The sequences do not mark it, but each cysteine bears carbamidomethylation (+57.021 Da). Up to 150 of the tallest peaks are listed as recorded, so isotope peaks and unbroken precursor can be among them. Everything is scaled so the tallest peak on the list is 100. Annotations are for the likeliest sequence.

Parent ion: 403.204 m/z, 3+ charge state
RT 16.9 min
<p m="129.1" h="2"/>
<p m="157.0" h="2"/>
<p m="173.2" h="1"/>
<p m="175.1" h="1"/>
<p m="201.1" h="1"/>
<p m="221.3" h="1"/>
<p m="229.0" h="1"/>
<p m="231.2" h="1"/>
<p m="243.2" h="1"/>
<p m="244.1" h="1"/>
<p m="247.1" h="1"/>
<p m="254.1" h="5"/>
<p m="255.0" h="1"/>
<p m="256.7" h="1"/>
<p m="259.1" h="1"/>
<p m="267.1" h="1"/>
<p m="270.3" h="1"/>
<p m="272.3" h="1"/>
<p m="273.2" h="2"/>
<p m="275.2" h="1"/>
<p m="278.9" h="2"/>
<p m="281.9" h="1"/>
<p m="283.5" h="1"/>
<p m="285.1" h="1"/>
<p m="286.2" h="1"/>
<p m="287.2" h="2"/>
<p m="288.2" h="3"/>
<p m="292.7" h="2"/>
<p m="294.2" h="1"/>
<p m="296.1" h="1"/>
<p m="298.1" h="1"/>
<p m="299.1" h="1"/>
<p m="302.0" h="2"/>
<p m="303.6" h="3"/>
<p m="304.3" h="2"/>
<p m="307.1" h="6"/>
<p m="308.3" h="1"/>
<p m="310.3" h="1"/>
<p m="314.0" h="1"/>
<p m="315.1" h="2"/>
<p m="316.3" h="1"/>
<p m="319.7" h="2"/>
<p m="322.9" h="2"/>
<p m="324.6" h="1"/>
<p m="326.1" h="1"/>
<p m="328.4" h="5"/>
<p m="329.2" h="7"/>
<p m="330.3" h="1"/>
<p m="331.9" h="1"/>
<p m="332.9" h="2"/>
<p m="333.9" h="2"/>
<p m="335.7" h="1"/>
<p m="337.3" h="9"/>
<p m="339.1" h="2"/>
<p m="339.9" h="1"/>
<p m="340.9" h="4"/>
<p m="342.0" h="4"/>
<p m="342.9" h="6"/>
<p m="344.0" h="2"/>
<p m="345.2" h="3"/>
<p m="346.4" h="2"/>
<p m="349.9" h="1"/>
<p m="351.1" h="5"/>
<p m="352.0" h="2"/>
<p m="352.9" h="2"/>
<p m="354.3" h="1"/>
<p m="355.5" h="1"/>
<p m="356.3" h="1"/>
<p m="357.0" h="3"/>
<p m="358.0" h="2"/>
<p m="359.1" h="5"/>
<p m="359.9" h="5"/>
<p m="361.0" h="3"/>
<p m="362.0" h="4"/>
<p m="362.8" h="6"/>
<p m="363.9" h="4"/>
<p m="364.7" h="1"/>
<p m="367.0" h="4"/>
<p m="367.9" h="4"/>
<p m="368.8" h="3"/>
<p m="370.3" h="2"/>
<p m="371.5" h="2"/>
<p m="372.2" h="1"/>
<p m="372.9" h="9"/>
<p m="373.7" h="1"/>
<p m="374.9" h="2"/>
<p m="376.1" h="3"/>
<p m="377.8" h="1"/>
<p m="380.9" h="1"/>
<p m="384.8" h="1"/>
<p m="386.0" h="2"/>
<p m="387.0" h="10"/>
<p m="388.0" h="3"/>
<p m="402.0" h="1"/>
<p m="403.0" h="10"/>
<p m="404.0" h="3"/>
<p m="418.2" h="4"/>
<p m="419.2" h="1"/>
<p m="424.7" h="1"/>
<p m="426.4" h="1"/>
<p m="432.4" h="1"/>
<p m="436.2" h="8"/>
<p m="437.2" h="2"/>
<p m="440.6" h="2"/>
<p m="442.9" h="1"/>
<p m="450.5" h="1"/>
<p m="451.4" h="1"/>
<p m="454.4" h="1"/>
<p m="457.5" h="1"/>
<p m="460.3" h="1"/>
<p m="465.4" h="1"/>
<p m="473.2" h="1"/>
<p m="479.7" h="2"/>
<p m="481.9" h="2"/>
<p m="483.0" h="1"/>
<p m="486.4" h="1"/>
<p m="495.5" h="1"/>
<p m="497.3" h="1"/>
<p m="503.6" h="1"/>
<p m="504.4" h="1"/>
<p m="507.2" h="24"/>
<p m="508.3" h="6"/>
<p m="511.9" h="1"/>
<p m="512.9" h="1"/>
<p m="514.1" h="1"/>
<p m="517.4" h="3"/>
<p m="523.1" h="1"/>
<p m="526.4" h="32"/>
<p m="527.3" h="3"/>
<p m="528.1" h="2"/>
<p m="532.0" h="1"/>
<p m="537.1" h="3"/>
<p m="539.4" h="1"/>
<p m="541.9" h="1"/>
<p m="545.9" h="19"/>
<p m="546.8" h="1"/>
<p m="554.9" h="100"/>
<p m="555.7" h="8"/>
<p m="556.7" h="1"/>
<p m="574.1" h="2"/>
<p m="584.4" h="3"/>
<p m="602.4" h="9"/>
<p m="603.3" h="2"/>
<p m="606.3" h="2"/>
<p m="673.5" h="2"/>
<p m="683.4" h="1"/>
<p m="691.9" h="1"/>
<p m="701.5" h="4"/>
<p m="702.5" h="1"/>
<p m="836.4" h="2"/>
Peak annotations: 307.1: y2 +CK, 436.2: y3 +E, 507.2: y4 +A, 606.3: y5 +V, 526.4: y9^2, 554.9: y10^2 +G, 157.0: b2 +VG, 602.4: b6, 701.5: b7 +V, 387.0: b8^2 +A, 418.2: y3-H2O, 545.9: y10-H2O^2, 419.2: y3-H2O isotope, 437.2: y3 isotope, 508.3: y4 isotope, 603.3: b6 isotope, 702.5: b7 isotope
Top candidate: VGSKTEVAECK
Estimated probability: 99%
Modifications: only the fixed ones
Theoretical neutral mass: 1206.5914 Da
Explained intensity: 46%
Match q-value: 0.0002
Protein's organism: Homo sapiens
Neutral mass: 1206.590 Da
Stretches of unproven order: S3-E6, C10-K11

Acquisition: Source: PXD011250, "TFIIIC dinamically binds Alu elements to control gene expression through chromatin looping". Biological source: Homo sapiens. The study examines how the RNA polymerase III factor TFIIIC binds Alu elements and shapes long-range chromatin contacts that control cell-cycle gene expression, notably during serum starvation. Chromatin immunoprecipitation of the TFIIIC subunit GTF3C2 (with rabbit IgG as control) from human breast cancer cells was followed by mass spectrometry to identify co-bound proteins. Sample conditions: extract: chromatin immunoprecipitation, on-bead tryptic digest. Proteolytic enzyme: trypsin. Instrument used: LTQ Orbitrap Velos. Fragmentation used: CID. Expect fragment mass errors of up to 0.5 m/z.